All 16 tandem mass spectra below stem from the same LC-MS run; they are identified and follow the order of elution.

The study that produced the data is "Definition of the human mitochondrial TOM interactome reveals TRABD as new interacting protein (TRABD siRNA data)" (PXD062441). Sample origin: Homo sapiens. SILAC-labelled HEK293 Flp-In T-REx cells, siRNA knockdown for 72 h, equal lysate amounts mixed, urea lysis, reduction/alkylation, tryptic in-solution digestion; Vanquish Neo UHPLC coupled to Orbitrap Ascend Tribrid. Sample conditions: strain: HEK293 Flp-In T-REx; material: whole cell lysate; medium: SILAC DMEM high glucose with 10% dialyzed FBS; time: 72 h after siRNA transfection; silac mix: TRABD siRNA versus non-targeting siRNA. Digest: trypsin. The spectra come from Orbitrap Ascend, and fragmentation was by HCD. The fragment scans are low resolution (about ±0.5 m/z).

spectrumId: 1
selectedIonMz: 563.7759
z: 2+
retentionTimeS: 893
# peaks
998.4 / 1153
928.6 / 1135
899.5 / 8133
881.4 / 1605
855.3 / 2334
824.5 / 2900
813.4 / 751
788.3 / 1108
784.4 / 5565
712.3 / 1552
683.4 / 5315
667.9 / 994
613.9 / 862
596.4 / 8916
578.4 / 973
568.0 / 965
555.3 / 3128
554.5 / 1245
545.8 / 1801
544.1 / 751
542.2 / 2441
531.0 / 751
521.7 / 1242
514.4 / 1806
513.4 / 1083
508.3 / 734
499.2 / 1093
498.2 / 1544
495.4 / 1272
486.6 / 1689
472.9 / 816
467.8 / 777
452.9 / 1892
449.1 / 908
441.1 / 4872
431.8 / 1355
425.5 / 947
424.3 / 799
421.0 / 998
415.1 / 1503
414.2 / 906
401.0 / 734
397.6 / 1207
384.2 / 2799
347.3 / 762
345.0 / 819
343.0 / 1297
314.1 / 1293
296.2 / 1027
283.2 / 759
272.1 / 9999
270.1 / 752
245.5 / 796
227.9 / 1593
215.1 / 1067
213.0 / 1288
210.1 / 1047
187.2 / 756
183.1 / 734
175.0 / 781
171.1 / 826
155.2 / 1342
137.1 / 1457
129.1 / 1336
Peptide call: AGVDTSPDTQK(+8) [99%]
Mods: a heavy SILAC label on K11 | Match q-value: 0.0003 | Taxon: Homo sapiens
Fragment matches: 155.2 y1, 283.2 y2, 384.2 y3, 596.4 y5, 683.4 y6, 784.4 y7, 899.5 y8, 998.4 y9, 129.1 b2, 137.1 y1-H2O, 881.4 y8-H2O, 555.3 prec-H2O++

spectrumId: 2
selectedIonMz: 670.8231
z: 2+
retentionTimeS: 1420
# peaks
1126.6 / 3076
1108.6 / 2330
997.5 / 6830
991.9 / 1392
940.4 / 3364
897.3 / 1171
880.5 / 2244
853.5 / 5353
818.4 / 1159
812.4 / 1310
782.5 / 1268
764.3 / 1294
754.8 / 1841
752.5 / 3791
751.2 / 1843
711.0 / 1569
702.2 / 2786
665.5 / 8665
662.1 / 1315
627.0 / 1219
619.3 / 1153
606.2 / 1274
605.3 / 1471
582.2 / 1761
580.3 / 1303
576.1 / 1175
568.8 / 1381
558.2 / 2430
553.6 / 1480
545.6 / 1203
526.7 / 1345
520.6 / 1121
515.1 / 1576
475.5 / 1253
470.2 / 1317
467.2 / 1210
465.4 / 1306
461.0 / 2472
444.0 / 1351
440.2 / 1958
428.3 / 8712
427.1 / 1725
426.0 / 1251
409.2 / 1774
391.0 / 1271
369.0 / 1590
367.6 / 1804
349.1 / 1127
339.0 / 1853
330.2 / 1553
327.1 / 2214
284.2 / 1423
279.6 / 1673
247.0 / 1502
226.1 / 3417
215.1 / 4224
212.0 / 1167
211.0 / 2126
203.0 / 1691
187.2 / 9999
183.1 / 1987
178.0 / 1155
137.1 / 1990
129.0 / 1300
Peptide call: DVEGSTSPQIGDK(+8) [99%]
Mods: a heavy SILAC label on K13 | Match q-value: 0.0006 | Taxon: Homo sapiens
Fragment matches: 327.1 y3, 440.2 y4, 665.5 y6, 752.5 y7, 853.5 y8, 940.4 y9, 997.5 y10, 1126.6 y11, 215.1 b2, 137.1 y1-H2O, 1108.6 y11-H2O, 470.2 b5-H2O, 187.2 a2, 662.1 prec-H2O++

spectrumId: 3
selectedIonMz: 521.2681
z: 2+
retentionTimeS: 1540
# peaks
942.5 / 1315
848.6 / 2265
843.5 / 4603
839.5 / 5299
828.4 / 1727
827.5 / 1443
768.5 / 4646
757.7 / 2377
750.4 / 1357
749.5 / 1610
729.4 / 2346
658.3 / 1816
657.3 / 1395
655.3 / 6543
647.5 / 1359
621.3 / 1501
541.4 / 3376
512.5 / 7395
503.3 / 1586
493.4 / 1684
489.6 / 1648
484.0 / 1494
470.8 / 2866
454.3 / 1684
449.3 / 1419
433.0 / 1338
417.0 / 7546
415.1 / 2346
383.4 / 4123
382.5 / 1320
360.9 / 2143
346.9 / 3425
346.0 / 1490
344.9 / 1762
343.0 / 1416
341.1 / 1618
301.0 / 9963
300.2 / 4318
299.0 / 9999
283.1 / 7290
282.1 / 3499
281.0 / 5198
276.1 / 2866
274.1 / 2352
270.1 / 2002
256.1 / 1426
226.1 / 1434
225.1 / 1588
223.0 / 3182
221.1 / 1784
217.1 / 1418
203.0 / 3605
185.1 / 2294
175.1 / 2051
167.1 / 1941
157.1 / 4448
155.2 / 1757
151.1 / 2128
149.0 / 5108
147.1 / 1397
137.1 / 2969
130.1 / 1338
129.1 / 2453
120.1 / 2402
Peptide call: SDALNSAIDK(+8) [99%]
Mods: a heavy SILAC label on K10 | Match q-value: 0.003 | Taxon: Homo sapiens
Fragment matches: 155.2 y1, 270.1 y2, 383.4 y3, 454.3 y4, 541.4 y5, 655.3 y6, 768.5 y7, 839.5 y8, 203.0 b2, 274.1 b3, 137.1 y1-H2O, 185.1 b2-H2O, 256.1 b3-H2O, 175.1 a2, 512.5 prec-H2O++

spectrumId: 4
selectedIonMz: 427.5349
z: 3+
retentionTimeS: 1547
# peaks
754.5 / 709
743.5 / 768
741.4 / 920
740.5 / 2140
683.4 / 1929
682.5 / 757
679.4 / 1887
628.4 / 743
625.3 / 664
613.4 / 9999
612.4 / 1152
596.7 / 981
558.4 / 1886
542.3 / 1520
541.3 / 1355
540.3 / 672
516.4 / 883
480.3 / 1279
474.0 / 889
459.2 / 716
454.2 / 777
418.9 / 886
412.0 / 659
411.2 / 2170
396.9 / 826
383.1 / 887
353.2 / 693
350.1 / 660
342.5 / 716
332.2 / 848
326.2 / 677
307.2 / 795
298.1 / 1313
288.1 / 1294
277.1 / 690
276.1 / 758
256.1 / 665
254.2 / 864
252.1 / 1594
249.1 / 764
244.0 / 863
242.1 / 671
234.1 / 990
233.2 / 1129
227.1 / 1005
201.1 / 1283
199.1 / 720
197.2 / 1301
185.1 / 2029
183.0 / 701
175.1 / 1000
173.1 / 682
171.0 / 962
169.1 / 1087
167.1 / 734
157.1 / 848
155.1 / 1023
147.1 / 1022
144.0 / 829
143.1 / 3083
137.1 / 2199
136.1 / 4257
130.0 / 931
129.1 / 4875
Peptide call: AQDSSLHMPER(+10) [90%]
Mods: a heavy SILAC label on R11 | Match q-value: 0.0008 | Taxon: Homo sapiens
Fragment matches: 185.1 y1, 411.2 y3, 542.3 y4, 679.4 y5, 396.9 y6++, 541.3 y9++, 167.1 y1-H2O, 183.0 b2-NH3, 298.1 b3-NH3, 412.0 y3 isotope

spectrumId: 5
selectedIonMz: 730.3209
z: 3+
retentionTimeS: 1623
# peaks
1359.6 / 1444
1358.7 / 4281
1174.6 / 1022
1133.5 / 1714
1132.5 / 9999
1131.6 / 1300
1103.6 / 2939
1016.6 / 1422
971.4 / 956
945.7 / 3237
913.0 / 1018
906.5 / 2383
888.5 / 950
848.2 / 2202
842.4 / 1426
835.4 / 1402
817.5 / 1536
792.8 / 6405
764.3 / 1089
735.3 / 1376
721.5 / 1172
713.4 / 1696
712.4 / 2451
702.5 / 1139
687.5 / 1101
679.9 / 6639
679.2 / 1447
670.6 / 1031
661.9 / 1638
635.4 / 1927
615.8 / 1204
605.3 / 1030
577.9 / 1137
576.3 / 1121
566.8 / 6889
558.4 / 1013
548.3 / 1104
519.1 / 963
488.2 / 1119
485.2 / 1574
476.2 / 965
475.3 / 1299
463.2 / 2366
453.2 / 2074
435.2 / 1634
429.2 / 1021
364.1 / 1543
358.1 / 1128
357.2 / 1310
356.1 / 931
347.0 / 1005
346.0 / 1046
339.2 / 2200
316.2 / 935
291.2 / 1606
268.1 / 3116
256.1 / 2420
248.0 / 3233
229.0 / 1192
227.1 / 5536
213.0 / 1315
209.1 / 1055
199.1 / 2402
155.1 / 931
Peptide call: SC(cam)VEEPEPEPEAAEGDGDK(+8)K(+8) [99%]
Mods: carbamidomethylation on C2, a heavy SILAC label on K19 and a heavy SILAC label on K20 | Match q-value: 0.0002 | Taxon: Homo sapiens
Fragment matches: 155.1 y1, 291.2 y2, 463.2 y4, 635.4 y6, 764.3 y7, 835.4 y8, 906.5 y9, 346.0 y10+++, 1132.5 y11, 566.8 y11++, 1358.7 y13, 679.9 y13++, 792.8 y15++, 971.4 y18++, 248.0 b2, 605.3 b5, 577.9 b10++, 888.5 y9-H2O, 735.3 y14-H2O++, 1133.5 y11 isotope, 1359.6 y13 isotope

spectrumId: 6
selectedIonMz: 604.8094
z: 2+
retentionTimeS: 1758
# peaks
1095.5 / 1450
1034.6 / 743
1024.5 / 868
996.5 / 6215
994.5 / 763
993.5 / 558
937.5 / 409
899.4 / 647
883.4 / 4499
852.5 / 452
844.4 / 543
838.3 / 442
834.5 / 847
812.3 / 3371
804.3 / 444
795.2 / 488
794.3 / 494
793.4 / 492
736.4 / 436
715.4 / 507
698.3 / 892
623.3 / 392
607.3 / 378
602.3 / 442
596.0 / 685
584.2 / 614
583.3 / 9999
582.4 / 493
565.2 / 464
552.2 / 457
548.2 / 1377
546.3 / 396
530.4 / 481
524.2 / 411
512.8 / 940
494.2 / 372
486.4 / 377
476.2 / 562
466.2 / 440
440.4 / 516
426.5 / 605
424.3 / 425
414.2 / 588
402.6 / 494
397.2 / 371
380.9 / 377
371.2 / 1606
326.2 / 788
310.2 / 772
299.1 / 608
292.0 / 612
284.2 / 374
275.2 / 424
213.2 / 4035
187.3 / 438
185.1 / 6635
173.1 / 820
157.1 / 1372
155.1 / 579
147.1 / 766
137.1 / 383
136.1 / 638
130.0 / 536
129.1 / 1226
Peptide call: IVLANDPDADR(+10) [99%]
Mods: a heavy SILAC label on R11 | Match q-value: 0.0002 | Taxon: Homo sapiens
Fragment matches: 371.2 y3, 583.3 y5, 698.3 y6, 812.3 y7, 883.4 y8, 996.5 y9, 1095.5 y10, 548.2 y10++, 213.2 b2, 326.2 b3, 1024.5 b10, 565.2 y5-H2O, 794.3 y7-H2O, 185.1 y1 or a2, 584.2 y5 isotope

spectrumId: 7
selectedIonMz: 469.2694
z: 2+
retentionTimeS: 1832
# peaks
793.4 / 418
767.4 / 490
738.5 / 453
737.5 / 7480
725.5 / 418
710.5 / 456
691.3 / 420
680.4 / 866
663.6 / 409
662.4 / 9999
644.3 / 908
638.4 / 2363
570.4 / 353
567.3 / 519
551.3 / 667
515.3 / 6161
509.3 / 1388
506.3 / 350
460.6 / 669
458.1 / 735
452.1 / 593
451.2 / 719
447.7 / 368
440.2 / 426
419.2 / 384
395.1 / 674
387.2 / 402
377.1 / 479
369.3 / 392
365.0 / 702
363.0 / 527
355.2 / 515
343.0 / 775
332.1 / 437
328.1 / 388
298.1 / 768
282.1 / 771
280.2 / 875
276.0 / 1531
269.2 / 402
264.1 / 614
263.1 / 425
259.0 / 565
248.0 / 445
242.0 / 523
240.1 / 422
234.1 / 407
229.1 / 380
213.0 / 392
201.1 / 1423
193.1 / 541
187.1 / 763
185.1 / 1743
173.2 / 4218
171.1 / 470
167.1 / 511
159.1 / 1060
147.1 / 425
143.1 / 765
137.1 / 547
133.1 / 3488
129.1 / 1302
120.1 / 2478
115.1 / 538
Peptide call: TVVENLPR(+10) [99%]
Mods: a heavy SILAC label on R8 | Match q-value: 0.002 | Taxon: Homo sapiens
Fragment matches: 185.1 y1, 509.3 y4, 638.4 y5, 737.5 y6, 201.1 b2, 167.1 y1-H2O, 264.1 y2-H2O, 173.2 a2, 515.3 a5, 738.5 y6 isotope

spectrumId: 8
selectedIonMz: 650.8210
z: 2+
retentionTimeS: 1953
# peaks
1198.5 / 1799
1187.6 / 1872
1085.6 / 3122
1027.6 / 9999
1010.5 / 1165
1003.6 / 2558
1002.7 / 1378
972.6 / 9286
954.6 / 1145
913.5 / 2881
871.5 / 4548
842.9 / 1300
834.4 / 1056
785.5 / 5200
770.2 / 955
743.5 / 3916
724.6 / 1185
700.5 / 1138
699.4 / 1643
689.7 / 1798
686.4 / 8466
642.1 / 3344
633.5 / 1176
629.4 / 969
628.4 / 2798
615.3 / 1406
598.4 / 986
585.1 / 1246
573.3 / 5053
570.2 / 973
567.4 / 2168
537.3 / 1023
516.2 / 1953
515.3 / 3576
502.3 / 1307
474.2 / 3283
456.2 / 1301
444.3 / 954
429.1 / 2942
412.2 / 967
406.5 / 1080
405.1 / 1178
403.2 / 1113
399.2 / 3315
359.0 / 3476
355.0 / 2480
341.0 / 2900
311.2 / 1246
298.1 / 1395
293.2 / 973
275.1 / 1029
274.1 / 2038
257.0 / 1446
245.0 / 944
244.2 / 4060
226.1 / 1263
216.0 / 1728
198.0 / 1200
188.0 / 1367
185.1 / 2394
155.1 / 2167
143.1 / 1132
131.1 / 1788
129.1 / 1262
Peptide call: IC(cam)NQVLVC(cam)ER(+10) [99%]
Mods: carbamidomethylation on C2, carbamidomethylation on C8 and a heavy SILAC label on R10 | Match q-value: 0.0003 | Taxon: Homo sapiens
Fragment matches: 185.1 y1, 474.2 y3, 573.3 y4, 686.4 y5, 785.5 y6, 913.5 y7, 1027.6 y8, 1187.6 y9, 274.1 b2, 615.3 b5, 456.2 y3-H2O, 1010.5 y8-NH3, 642.1 prec-H2O++

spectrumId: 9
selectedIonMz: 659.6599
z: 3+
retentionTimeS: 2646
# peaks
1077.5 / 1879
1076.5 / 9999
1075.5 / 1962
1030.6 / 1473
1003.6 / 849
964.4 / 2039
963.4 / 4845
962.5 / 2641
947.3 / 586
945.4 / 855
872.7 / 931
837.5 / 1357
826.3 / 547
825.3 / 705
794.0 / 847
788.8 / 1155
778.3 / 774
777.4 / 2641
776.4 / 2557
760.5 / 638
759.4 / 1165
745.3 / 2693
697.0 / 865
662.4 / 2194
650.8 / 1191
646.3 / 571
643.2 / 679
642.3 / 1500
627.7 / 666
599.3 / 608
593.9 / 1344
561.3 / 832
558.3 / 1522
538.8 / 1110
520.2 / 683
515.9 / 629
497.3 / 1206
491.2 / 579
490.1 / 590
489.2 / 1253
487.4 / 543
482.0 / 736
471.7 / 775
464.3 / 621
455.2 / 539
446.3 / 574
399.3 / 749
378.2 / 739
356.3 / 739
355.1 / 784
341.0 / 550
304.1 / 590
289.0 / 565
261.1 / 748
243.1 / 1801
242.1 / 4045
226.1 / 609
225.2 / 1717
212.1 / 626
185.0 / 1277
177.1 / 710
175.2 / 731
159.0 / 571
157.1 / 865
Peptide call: GFVPSPTSQPGGHESLVDR(+10) [99%]
Mods: a heavy SILAC label on R19 | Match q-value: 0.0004 | Taxon: Homo sapiens
Fragment matches: 185.0 y1, 399.3 y3, 599.3 y5, 1076.5 y10, 538.8 y10++, 646.3 y12++, 697.0 y13++, 497.3 y14+++, 788.8 y15++, 837.5 y16++, 304.1 b3, 962.5 y9-NH3, 593.9 y11-H2O++, 177.1 a2, 745.3 y14++ or a8, 1077.5 y10 isotope

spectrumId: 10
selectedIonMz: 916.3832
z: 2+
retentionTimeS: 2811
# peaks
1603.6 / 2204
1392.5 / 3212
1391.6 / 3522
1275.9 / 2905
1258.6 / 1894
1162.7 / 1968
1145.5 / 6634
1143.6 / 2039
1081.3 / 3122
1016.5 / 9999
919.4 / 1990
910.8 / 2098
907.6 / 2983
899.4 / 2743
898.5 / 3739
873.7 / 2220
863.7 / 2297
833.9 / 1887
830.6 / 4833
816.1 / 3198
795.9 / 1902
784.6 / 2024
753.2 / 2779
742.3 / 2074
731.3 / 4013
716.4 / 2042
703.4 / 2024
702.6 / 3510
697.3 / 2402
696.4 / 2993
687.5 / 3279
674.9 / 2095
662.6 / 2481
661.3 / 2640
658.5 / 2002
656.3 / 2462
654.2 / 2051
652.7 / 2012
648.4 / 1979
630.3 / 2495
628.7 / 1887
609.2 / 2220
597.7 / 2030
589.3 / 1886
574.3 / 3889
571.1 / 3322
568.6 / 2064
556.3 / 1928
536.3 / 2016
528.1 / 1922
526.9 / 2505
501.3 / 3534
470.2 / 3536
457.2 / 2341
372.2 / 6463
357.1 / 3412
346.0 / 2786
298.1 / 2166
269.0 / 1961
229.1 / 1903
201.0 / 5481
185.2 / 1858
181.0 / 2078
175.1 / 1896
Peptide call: DIDDDLEGEVTEEC(cam)GK(+8) [99%]
Mods: carbamidomethylation on C14 and a heavy SILAC label on K16 | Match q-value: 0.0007 | Taxon: Homo sapiens
Fragment matches: 372.2 y3, 501.3 y4, 630.3 y5, 731.3 y6, 830.6 y7, 1016.5 y9, 1145.5 y10, 1258.6 y11, 1603.6 y14, 229.1 b2, 574.3 b5, 816.1 b7, 556.3 b5-H2O, 201.0 a2, 687.5 y12++ or b6, 907.6 prec-H2O++

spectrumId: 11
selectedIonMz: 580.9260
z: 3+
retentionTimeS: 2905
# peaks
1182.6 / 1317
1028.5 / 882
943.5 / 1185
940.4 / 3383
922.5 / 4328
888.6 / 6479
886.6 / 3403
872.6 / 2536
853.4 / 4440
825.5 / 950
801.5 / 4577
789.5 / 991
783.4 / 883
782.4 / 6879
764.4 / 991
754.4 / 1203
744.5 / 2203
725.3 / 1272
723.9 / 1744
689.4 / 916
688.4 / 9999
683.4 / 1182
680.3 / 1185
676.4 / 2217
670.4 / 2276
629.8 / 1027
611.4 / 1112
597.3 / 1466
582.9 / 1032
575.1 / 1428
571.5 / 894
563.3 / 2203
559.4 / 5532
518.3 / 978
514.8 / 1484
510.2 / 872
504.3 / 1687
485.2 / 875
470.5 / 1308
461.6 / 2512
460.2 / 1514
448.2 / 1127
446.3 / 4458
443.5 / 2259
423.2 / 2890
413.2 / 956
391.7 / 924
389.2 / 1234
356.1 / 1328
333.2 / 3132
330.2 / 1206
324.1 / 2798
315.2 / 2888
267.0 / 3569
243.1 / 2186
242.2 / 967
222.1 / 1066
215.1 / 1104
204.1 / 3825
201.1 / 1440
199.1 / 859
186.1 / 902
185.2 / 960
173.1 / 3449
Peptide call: MYSTDDGVQFHAFGR(+10) [99%]
Mods: a heavy SILAC label on R15 | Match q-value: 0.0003 | Taxon: Homo sapiens
Fragment matches: 185.2 y1, 242.2 y2, 389.2 y3, 460.2 y4, 597.3 y5, 744.5 y6, 872.6 y7, 1028.5 y9, 514.8 y9++, 629.8 y11++, 680.3 y12++, 723.9 y13++, 267.0 a2, 575.1 prec-H2O+++

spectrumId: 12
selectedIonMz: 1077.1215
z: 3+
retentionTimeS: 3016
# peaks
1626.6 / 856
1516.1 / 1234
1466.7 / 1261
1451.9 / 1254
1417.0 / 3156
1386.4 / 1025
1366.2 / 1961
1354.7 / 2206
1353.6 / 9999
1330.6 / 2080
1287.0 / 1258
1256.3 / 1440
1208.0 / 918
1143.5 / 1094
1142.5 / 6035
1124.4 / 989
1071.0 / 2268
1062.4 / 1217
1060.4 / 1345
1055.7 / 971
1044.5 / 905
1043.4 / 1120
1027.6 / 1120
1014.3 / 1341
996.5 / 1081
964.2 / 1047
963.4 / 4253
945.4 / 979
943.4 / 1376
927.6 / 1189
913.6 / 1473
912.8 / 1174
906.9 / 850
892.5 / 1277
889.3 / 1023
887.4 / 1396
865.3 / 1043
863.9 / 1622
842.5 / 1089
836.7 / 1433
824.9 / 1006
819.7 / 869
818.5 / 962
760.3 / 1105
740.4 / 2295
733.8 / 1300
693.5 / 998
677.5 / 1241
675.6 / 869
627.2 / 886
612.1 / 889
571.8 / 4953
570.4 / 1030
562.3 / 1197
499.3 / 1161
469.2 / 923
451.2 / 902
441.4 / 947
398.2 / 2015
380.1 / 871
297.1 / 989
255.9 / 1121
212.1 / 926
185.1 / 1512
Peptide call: TPGAATASASGAAEDGAC(cam)GC(cam)LPNPGTFEEC(cam)HR(+10) [99%]
Mods: carbamidomethylation on C18, carbamidomethylation on C20, carbamidomethylation on C30 and a heavy SILAC label on R32 | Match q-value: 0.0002 | Taxon: Homo sapiens
Fragment matches: 185.1 y1, 740.4 y5, 887.4 y6, 1142.5 y9, 571.8 y9++, 1353.6 y11, 677.5 y11++, 1466.7 y12, 1626.6 y13, 842.5 y14++, 1208.0 y22++, 1287.0 y24++, 1330.6 y25++, 1366.2 y26++, 1417.0 y27++, 1516.1 y30++, 398.2 b5, 499.3 b6, 570.4 b7, 943.4 b12, 380.1 b5-H2O, 996.5 b13-H2O, 1354.7 y11 isotope

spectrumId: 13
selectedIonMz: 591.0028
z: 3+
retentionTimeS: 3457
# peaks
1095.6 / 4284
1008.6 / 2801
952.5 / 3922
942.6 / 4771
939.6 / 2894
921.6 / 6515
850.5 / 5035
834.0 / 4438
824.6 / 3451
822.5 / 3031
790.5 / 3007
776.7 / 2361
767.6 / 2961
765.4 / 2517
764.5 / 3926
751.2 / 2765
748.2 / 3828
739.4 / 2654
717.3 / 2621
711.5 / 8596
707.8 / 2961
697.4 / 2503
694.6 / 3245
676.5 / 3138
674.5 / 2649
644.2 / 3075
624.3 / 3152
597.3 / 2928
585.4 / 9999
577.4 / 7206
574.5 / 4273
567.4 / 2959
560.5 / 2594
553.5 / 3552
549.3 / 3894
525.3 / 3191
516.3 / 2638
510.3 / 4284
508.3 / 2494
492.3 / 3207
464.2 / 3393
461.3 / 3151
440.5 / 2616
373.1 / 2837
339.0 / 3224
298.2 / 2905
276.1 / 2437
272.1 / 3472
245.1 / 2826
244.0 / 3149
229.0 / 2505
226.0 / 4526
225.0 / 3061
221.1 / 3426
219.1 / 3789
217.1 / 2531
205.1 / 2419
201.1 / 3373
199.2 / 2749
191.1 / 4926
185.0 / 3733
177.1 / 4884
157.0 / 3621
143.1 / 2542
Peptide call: R(+10)IPSIVSSPLNSPLDR(+10) [99%]
Mods: a heavy SILAC label on R1 and a heavy SILAC label on R16 | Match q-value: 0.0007 | Taxon: Homo sapiens
Fragment matches: 185.0 y1, 510.3 y4, 597.3 y5, 711.5 y6, 824.6 y7, 921.6 y8, 461.3 y8++, 1008.6 y9, 1095.6 y10, 464.2 b4, 577.4 b5, 676.5 b6, 339.0 b6++, 850.5 b8, 560.5 b5-NH3, 585.4 prec-H2O+++

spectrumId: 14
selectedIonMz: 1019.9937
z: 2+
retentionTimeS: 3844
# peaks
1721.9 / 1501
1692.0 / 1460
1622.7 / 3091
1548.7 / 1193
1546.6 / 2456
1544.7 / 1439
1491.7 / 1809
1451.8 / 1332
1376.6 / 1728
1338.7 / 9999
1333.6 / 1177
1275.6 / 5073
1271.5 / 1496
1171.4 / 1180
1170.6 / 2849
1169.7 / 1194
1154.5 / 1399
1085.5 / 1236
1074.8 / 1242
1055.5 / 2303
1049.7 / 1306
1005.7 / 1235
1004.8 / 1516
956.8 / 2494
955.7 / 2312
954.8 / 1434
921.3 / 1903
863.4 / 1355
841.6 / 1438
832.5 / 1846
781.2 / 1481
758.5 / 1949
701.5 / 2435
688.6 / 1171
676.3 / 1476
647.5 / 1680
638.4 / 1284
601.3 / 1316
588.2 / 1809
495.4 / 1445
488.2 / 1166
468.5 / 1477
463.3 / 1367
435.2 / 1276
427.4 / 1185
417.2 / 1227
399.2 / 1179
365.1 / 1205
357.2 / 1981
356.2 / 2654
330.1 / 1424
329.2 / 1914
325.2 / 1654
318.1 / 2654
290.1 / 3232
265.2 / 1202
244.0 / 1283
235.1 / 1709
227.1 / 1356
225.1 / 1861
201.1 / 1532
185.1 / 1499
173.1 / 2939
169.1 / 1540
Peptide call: SIFSLDTPEQYQEAFQK(+8) [99%]
Mods: a heavy SILAC label on K17 | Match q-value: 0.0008 | Taxon: Homo sapiens
Fragment matches: 758.5 y6, 921.3 y7, 1049.7 y8, 1275.6 y10, 638.4 y10++, 1376.6 y11, 1491.7 y12, 201.1 b2, 435.2 b4, 265.2 y2-H2O, 417.2 b4-H2O, 173.1 a2

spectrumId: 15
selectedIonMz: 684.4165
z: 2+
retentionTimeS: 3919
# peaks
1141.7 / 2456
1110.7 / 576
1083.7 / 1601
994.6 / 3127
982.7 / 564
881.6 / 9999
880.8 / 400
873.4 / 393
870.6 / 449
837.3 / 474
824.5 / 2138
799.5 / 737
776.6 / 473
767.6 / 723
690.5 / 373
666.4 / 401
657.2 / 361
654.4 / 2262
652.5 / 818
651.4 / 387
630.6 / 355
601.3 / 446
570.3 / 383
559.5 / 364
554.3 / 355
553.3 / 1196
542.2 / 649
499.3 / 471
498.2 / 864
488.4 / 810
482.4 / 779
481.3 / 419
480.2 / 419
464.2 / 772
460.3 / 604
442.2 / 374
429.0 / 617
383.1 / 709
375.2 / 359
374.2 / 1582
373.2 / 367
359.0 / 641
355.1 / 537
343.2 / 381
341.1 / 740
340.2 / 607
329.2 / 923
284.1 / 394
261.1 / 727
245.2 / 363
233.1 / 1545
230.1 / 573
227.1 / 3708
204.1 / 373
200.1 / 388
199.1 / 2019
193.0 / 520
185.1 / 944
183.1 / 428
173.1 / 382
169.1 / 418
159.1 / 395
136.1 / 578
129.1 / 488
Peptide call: ILFIGGITAPTVR(+10) [99%]
Mods: a heavy SILAC label on R13 | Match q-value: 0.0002 | Taxon: Homo sapiens
Fragment matches: 185.1 y1, 284.1 y2, 482.4 y4, 553.3 y5, 654.4 y6, 767.6 y7, 824.5 y8, 881.6 y9, 994.6 y10, 498.2 y10++, 1141.7 y11, 227.1 b2, 374.2 b3, 601.3 b6, 464.2 y4-H2O, 199.1 a2, 375.2 b3 isotope, 554.3 y5 isotope

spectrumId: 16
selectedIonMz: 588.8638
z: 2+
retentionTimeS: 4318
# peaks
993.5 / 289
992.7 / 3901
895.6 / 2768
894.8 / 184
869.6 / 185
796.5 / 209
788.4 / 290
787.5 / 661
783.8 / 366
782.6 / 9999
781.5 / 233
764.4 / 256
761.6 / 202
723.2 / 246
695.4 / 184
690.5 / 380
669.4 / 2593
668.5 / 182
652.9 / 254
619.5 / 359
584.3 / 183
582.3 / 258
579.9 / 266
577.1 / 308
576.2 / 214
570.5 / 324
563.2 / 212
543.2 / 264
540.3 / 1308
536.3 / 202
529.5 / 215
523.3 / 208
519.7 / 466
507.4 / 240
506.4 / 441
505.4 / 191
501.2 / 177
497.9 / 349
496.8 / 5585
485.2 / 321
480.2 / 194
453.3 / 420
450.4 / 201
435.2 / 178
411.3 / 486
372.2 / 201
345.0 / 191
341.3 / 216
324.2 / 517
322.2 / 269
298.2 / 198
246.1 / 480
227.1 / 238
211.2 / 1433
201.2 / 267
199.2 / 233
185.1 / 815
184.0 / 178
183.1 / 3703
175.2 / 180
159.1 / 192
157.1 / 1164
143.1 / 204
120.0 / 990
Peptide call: ALPILEELLR(+10) [99%]
Mods: a heavy SILAC label on R10 | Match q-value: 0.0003 | Taxon: Homo sapiens
Fragment matches: 411.3 y3, 540.3 y4, 669.4 y5, 782.6 y6, 895.6 y7, 992.7 y8, 496.8 y8++, 523.3 y4-NH3, 764.4 y6-H2O, 619.5 b6-H2O, 157.1 a2, 185.1 y1 or b2, 579.9 prec-H2O++, 993.5 y8 isotope